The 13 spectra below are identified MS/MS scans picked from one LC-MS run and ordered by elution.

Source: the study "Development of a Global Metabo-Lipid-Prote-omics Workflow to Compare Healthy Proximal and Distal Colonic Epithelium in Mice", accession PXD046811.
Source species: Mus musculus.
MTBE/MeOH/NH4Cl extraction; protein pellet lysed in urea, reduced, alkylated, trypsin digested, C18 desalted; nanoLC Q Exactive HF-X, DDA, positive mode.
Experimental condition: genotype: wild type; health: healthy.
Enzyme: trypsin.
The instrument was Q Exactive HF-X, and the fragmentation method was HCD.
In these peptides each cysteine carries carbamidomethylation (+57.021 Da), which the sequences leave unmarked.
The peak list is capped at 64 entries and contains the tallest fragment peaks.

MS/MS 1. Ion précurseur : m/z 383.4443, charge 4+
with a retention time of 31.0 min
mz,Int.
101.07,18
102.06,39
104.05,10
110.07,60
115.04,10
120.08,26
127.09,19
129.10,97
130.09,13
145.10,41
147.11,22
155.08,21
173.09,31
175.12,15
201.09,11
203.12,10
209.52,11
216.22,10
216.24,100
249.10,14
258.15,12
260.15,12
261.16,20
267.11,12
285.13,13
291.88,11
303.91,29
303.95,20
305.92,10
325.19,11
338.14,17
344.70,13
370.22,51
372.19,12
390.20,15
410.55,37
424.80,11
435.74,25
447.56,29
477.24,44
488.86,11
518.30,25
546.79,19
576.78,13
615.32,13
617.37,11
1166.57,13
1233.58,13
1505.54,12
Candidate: TAEHFQEAVKENK - firm
Molecular formula: C66H103N19O23
Calculated monoisotopic mass: 1529.7474 Da
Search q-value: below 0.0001
Explained peaks: 129.10: y1-H2O | 110.07: imm. H | 477.24: y12^3 | 145.10: a2 | 102.06: imm. E | 410.55: y10^3 | 173.09: b2 | 120.08: imm. F | 518.30: y4 | 147.11: y1 | 155.08: b2-H2O | 261.16: y2 | 546.79: y9^2 | 101.07: imm. Q | 338.14: int AEH | 390.20: y3 | 130.09: y1-NH3 | 615.32: y10^2 | 344.70: y6^2 | 372.19: y3-H2O | 617.37: y5

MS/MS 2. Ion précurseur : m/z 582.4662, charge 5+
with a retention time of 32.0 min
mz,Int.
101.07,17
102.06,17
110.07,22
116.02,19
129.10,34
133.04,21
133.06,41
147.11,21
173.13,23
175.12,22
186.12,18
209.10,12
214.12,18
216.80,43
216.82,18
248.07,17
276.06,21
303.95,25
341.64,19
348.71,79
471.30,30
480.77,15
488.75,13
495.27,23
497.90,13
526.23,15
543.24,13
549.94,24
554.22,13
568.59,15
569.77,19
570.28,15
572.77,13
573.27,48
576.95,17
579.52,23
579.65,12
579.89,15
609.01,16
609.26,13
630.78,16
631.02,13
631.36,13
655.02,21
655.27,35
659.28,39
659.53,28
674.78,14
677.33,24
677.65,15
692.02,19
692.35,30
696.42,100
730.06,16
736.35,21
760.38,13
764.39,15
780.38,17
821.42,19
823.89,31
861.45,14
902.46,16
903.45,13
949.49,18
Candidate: AHTESCSCSLQQSPHADNTTPGAPARK - good
Molecular formula: C116H186N40O44S2
Calculated monoisotopic mass: 2907.2988 Da
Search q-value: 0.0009
Explained peaks: 696.42: y7 | 348.71: y7^2 | 129.10: y1-H2O | 471.30: y4 | 549.94: y16^3 | 110.07: imm. H | 147.11: y1 | 133.04: imm. C(cam) | 101.07: imm. Q | 102.06: imm. E | 526.23: b5 | 760.38: y15^2 | 209.10: b2

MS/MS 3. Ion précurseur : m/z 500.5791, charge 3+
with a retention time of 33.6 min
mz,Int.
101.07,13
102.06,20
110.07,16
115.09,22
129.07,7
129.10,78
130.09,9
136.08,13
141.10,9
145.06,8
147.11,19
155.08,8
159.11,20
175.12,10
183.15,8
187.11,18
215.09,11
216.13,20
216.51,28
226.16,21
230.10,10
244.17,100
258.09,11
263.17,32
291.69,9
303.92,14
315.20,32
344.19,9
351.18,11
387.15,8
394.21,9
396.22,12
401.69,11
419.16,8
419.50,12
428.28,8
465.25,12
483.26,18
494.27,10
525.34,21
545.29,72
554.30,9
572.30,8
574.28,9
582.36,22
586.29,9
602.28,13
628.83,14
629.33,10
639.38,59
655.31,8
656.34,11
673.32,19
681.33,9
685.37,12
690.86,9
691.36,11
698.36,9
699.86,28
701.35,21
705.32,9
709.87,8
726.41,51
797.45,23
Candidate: NNKVAGNPCPICR - good
Molecular formula: C60H102N22O19S2
Calculated monoisotopic mass: 1498.7133 Da
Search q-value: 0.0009
Explained peaks: 545.29: y4 | 401.69: y6^2 | 175.12: y1 | 698.36: b7 | 705.32: y5 | 681.33: b7-NH3 | 574.28: b11-H2O^2
Probable second peptide in the scan: VSKQEEASGGPLAPK, charge 3, m/z 499.94; its peaks: 147.11: y1 | 187.11: b2 | 244.17: y2 | 315.20: b3 | 525.34: y5 | 572.30: b5 | 582.36: y6 | 639.38: y7 | 701.35: b6 | 726.41: y8 | 797.45: y9

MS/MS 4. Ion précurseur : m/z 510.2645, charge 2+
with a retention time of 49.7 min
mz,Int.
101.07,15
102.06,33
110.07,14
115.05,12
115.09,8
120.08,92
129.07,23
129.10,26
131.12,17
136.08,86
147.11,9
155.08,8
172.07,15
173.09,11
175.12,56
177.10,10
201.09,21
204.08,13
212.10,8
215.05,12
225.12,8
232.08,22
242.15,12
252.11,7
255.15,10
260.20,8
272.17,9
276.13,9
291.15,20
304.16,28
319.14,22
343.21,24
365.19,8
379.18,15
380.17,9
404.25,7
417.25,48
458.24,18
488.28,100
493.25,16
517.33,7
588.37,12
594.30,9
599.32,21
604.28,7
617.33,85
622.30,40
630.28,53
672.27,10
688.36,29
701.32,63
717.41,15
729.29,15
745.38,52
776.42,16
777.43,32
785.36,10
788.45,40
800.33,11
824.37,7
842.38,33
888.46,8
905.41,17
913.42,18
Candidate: ACAEALGSLK - good
Molecular formula: C42H74N12O15S
Calculated monoisotopic mass: 1018.5117 Da
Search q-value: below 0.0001
Explained peaks: 788.45: y8 | 102.06: imm. E | 129.10: y1-H2O | 232.08: b2 | 717.41: y7 | 204.08: a2 | 588.37: y6 | 147.11: y1 | 260.20: y2 | 404.25: y4 | 517.33: y5

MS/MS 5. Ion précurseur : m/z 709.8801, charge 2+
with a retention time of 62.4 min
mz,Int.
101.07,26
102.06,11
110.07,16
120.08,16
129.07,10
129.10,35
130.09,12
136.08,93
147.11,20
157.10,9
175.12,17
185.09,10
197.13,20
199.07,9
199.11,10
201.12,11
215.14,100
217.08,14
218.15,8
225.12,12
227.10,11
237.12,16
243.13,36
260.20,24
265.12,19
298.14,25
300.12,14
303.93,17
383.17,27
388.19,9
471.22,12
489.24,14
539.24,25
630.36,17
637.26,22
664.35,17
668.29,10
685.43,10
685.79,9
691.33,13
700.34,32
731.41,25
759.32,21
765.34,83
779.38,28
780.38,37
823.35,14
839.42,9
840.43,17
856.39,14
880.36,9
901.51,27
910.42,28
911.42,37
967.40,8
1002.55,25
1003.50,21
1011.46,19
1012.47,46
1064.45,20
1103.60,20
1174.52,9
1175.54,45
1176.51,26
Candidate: DTVTTGLTGAANVAK - good
Molecular formula: C59H103N17O23
Calculated monoisotopic mass: 1417.7413 Da
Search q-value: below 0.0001
Explained peaks: 129.10: y1-H2O | 901.51: y10 | 731.41: y8 | 1002.55: y11 | 298.14: b3-H2O | 1103.60: y12 | 147.11: y1 | 630.36: y7 | 217.08: b2 | 130.09: y1-NH3 | 201.12: y2-NH3 | 199.07: b2-H2O | 218.15: y2
Probable second peptide in the scan: EIYTMDSTTDIK, charge 2, m/z 708.83; its peaks: 243.13: b2 | 260.20: y2 | 664.35: y6 | 779.38: y7 | 910.42: y8 | 1011.46: y9 | 1174.52: y10

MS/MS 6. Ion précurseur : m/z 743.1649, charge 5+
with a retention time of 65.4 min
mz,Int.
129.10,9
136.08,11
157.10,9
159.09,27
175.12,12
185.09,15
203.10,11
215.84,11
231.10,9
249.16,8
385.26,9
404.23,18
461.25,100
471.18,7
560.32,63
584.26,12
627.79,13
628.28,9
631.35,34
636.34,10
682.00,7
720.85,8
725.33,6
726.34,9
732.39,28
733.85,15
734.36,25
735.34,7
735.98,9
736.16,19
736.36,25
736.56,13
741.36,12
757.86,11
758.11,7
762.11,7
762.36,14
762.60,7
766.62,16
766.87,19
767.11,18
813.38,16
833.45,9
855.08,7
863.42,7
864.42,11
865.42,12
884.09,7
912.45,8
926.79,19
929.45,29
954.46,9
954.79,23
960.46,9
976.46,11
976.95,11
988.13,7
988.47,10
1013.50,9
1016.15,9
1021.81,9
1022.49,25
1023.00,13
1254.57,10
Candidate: RKTPWAAVNHSSASYSNWPGHLDSQTTTAVGSAAR - good
Molecular formula: C160H243N51O52
Calculated monoisotopic mass: 3710.7938 Da
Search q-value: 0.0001
Explained peaks: 461.25: y5 | 560.32: y6 | 631.35: y7 | 929.45: b17^2 | 159.09: imm. W | 1022.49: b18^2 | 404.23: y4 | 185.09: int TT-H2O | 175.12: y1 | 136.08: imm. Y | 976.46: y19-NH3^2 | 203.10: int TT | 157.10: int VG | 1013.50: b18-H2O^2 | 833.45: y9 | 960.46: b26^3 | 129.10: int VG-CO | 863.42: b16-H2O^2 | 884.09: b24^3 | 855.08: b23^3 | 682.00: b18^3

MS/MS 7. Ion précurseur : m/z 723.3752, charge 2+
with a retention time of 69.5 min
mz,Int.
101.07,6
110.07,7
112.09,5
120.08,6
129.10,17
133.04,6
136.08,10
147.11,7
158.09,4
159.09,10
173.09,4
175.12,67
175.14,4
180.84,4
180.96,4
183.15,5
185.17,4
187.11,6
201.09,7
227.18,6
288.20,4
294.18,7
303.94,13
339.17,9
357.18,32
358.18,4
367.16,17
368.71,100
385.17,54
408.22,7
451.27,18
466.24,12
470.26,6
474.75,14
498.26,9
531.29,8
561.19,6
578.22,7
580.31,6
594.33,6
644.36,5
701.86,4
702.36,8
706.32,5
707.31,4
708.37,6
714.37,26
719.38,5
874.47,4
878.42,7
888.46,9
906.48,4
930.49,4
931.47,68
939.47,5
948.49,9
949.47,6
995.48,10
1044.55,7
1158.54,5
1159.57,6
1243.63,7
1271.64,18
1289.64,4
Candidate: (-17.03)-QSSVIPDREYLR - firm
Molecular formula: C63H100N18O21
Calculated monoisotopic mass: 1444.7310 Da
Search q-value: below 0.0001
Explained peaks: 931.47: y7-NH3 | 175.12: y1 | 385.17: b4 | 357.18: a4 | 714.37: parent-H2O^2 | 1271.64: b11 | 451.27: y3 | 367.16: b4-H2O | 474.75: y7^2 | 466.24: y7-NH3^2 | 136.08: imm. Y | 995.48: b9 | 498.26: b5 | 948.49: y7 | 531.29: y8^2 | 1243.63: a11 | 1044.55: y8-NH3 | 101.07: imm. Q | 580.31: y4 | 470.26: a5 | 187.11: int SV | 719.38: y5-NH3 | 1158.54: b10 | 112.09: imm. R-NH3 | 288.20: y2 | 930.49: y7-H2O | 158.09: y1-NH3

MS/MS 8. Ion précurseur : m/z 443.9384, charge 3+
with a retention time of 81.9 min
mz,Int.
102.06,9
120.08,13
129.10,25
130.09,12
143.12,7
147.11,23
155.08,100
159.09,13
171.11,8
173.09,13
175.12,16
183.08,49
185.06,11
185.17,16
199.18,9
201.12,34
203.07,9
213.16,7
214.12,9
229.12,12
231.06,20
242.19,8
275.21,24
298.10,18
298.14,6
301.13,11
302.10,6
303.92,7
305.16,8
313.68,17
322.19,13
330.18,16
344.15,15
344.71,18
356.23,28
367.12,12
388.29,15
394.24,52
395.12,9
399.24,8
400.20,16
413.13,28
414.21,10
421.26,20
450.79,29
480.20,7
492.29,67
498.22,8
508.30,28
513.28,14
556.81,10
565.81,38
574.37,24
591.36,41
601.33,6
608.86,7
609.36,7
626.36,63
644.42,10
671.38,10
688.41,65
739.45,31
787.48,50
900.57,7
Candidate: LLRQDIVAVFR - firm
Molecular formula: C61H104N18O15
Calculated monoisotopic mass: 1328.7929 Da
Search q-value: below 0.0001
Explained peaks: 492.29: y4 | 626.36: b5 | 591.36: y5 | 739.45: b6 | 421.26: y3 | 313.68: b5^2 | 400.20: int RQD | 175.12: y1 | 513.28: int LRQD | 322.19: y2 | 120.08: imm. F | 199.18: a2 | 305.16: y2-NH3 | 609.36: y10^2+i | 608.86: y10^2
Probable second peptide in the scan: EADDIVNWLKK, charge 3, m/z 444.24; its peaks: 147.11: y1 | 275.21: y2 | 388.29: y3 | 574.37: y4 | 688.41: y5 | 787.48: y6 | 900.57: y7

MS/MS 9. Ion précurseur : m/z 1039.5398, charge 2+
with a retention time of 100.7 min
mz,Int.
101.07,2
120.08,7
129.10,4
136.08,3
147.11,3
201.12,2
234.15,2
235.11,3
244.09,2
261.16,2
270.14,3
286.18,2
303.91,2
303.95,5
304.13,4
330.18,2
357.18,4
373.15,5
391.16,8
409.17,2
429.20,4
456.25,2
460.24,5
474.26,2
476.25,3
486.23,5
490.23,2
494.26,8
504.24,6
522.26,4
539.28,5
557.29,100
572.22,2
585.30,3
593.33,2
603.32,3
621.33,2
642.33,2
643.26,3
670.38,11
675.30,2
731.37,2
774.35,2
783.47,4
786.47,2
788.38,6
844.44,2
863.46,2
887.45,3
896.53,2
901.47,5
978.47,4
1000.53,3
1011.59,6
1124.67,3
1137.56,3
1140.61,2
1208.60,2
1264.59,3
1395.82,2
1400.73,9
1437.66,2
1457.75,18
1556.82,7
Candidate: FSSSIVGPYDEIILPPESK - firm
Molecular formula: C96H148N20O31
Calculated monoisotopic mass: 2077.0619 Da
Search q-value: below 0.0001
Explained peaks: 557.29: y5 | 1457.75: y13 | 670.38: y6 | 1400.73: y12 | 494.26: a5 | 391.16: b4-H2O | 1556.82: y14 | 120.08: imm. F | 504.24: b5-H2O | 539.28: y5-H2O | 460.24: y4 | 783.47: y7 | 522.26: b5 | 129.10: y1-H2O | 304.13: b3-H2O | 603.32: b6-H2O | 136.08: imm. Y | 147.11: y1 | 235.11: b2 | 593.33: a6 | 409.17: b4 | 731.37: int PYDEII | 621.33: b6 | 1140.61: y10 | 234.15: y2 | 896.53: y8 | 201.12: int SI

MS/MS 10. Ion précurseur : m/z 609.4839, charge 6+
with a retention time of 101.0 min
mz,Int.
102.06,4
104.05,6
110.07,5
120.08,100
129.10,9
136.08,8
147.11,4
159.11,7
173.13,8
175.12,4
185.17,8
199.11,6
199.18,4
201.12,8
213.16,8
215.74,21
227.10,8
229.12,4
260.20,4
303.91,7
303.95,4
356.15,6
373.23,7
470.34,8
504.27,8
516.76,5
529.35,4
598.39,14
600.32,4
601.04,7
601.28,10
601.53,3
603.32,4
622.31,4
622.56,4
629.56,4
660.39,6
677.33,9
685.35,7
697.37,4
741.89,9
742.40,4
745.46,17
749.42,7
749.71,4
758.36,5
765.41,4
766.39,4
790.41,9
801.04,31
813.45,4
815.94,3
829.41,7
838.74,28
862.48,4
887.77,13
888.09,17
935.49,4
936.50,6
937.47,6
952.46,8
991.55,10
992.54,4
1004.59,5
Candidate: YRPSFVSDKRPQTVEGDHGDEIFFVFGAPLLK - good
Molecular formula: C169H251N43O48
Calculated monoisotopic mass: 3650.8522 Da
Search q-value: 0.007
Explained peaks: 120.08: imm. F | 801.04: b21^3 | 838.74: b22^3 | 745.46: y7 | 598.39: y6 | 887.77: b23^3 | 129.10: y1-H2O | 201.12: int TV | 470.34: y4 | 173.13: int TV-CO | 952.46: b8 | 504.27: b4 | 136.08: imm. Y | 373.23: y7^2 | 110.07: imm. H | 147.11: y1 | 229.12: int VE | 102.06: imm. E | 260.20: y2

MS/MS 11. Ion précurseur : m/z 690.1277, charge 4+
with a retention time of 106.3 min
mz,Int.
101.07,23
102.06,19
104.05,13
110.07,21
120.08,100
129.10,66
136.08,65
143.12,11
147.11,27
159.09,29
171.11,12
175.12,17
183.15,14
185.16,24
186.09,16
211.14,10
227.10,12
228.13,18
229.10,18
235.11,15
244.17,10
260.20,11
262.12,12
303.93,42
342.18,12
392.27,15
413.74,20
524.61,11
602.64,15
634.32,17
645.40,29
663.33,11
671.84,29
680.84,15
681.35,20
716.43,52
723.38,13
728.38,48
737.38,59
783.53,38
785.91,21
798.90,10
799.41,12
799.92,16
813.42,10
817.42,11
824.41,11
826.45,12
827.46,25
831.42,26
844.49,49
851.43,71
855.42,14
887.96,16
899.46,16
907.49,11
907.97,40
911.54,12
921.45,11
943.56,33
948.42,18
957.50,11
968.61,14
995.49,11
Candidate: KAVAWLHDHAGSSIPMLVQAANSLLK - good
Molecular formula: C124H201N35O34S
Calculated monoisotopic mass: 2756.4796 Da
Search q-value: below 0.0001
Explained peaks: 851.43: b16^2 | 129.10: y1-H2O | 737.38: b14^2 | 716.43: y7 | 844.49: y8 | 728.38: b14-H2O^2 | 907.97: b17^2 | 943.56: y9 | 159.09: imm. W | 645.40: y6 | 671.84: b13-H2O^2 | 147.11: y1 | 827.46: y8-NH3 | 101.07: imm. Q | 110.07: imm. H | 785.91: b15^2 | 681.35: b13^2+i | 413.74: y8-H2O^2 | 228.13: int VQ | 229.10: int PM | 899.46: b17-NH3^2 | 186.09: int AN | 680.84: b13^2 | 183.15: int IP-CO | 104.05: imm. M | 171.11: int AV | 342.18: int IPM | 260.20: y2 | 957.50: b18^2 | 143.12: int AV-CO | 211.14: int IP

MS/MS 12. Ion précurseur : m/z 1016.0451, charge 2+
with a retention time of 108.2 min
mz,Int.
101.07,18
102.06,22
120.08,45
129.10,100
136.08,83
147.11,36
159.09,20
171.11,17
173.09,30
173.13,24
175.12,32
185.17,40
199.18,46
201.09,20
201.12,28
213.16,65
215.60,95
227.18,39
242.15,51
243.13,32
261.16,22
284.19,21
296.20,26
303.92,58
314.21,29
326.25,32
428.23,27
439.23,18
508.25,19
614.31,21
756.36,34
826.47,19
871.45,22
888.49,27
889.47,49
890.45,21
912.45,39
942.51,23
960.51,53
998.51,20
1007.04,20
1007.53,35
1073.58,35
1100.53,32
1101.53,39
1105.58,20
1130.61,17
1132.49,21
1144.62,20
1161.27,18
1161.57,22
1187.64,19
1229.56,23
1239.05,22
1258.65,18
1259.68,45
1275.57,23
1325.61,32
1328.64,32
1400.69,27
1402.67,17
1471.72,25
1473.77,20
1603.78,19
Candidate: LISLTDENALAGNEELTVK selected as M+1 - good
Molecular formula: C87H148N22O33
Calculated monoisotopic mass: 2029.0579 Da
Explained peaks: 129.10: y1-H2O | 960.51: y9 | 242.15: int LAG | 889.47: y8 | 199.18: a2 | 227.18: b2 | 147.11: y1 | 1007.53: parent-NH3^2+i | 1073.58: y10 | 314.21: b3 | 296.20: b3-H2O | 942.51: y9-H2O | 102.06: imm. E | 871.45: y8-H2O | 1007.04: parent-NH3^2 | 1144.62: y11 | 1603.78: y15 | 1258.65: y12

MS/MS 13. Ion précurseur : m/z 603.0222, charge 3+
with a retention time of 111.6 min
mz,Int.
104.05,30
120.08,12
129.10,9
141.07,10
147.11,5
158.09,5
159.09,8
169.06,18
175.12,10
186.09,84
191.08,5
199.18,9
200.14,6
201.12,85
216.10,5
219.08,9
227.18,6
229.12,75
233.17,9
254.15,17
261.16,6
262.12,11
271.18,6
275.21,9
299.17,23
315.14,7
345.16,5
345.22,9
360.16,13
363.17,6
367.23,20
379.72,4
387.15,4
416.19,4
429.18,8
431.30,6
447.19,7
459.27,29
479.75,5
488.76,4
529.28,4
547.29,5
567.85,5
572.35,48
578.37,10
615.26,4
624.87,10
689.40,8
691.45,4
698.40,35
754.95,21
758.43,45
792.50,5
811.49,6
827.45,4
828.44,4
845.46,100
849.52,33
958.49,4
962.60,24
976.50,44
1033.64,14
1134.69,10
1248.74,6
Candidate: ANIIFNTALGTIFGVKK - firm
Molecular formula: C85H139N21O22
Calculated monoisotopic mass: 1806.0404 Da
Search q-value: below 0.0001
Explained peaks: 186.09: b2 | 698.40: y13^2 | 849.52: y8 | 962.60: y9 | 299.17: b3 | 754.95: y14^2 | 169.06: b2-NH3 | 1033.64: y10 | 120.08: imm. F | 262.12: int FN | 1134.69: y11 | 578.37: y5 | 624.87: y12^2 | 199.18: int II-CO | 275.21: y2 | 233.17: int IF-CO | 129.10: y1-H2O | 689.40: y13-H2O^2 | 1248.74: y12 | 363.17: int FNT | 431.30: y4 | 271.18: a3 | 227.18: int II | 261.16: int IF | 811.49: y15^2 | 158.09: a2 | 567.85: y11^2 | 792.50: y7 | 216.10: int NT | 147.11: y1 | 345.16: int FNT-H2O | 691.45: y6
Probable second peptide in the scan: DLMSWINGIR, charge 2, m/z 602.81; its peaks: 175.12: y1 | 229.12: b2 | 345.22: y3 | 360.16: b3 | 447.19: b4 | 459.27: y4 | 572.35: y5 | 758.43: y6 | 845.46: y7 | 976.50: y8